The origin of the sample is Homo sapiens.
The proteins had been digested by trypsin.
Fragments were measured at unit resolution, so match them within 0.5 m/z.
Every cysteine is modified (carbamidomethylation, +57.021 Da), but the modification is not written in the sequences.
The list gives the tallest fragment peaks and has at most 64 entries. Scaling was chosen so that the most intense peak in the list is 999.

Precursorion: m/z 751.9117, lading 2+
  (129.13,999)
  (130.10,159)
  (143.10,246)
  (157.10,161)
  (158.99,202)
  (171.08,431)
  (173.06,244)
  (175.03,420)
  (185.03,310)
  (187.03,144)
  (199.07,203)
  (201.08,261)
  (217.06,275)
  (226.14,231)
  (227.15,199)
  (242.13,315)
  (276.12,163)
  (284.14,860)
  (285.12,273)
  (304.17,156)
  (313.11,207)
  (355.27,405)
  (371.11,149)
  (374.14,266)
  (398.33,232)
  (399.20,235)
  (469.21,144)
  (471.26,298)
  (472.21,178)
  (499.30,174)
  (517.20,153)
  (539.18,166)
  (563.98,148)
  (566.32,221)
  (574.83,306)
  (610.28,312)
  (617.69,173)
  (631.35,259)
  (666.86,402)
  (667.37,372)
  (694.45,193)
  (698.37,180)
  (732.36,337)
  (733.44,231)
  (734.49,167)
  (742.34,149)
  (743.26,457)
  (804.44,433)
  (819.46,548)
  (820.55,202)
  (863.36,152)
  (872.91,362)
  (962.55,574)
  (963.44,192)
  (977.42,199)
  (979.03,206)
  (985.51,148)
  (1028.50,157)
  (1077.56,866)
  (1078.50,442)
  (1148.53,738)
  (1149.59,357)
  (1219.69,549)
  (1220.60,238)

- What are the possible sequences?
  GILAADE[Methyl]STGSIAKR
Posterior probability: 0.90

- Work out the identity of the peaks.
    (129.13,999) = none
  (130.10,159) = none
  (143.10,246) = a2
  (157.10,161) = y1-H2O
  (158.99,202) = none
  (171.08,431) = b2
  (173.06,244) = none
  (175.03,420) = y1
  (185.03,310) = none
  (187.03,144) = none
  (199.07,203) = none
  (201.08,261) = none
  (217.06,275) = none
  (226.14,231) = none
  (227.15,199) = none
  (242.13,315) = none
  (276.12,163) = none
  (284.14,860) = b3
  (285.12,273) = none
  (304.17,156) = none
  (313.11,207) = none
  (355.27,405) = b4
  (371.11,149) = none
  (374.14,266) = y3
  (398.33,232) = a5
  (399.20,235) = none
  (469.21,144) = y4-H2O
  (471.26,298) = none
  (472.21,178) = none
  (499.30,174) = none
  (517.20,153) = none
  (539.18,166) = y10++
  (563.98,148) = none
  (566.32,221) = none
  (574.83,306) = y11++
  (610.28,312) = y12++
  (617.69,173) = none
  (631.35,259) = y6
  (666.86,402) = y13++
  (667.37,372) = none
  (694.45,193) = none
  (698.37,180) = none
  (732.36,337) = y7
  (733.44,231) = none
  (734.49,167) = none
  (742.34,149) = none
  (743.26,457) = prec-H2O++
  (804.44,433) = none
  (819.46,548) = y8
  (820.55,202) = y8 isotope
  (863.36,152) = none
  (872.91,362) = none
  (962.55,574) = y9
  (963.44,192) = y9 isotope
  (977.42,199) = none
  (979.03,206) = none
  (985.51,148) = none
  (1028.50,157) = none
  (1077.56,866) = y10
  (1078.50,442) = y10 isotope
  (1148.53,738) = y11
  (1149.59,357) = y11 isotope
  (1219.69,549) = y12
  (1220.60,238) = y12 isotope

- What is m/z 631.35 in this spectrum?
  Ion y6 is the peak at m/z 631.35: the last 6 residues (GSIAKR), charge 1+.

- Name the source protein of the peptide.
  Fructose-bisphosphate aldolase A (ALDOA, P04075), residues 29 to 43.

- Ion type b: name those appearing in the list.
  b2, b3 and b4.

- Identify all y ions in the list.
  y1, y3, y6, y7, y8, y9, y10, y11, y12 and y13.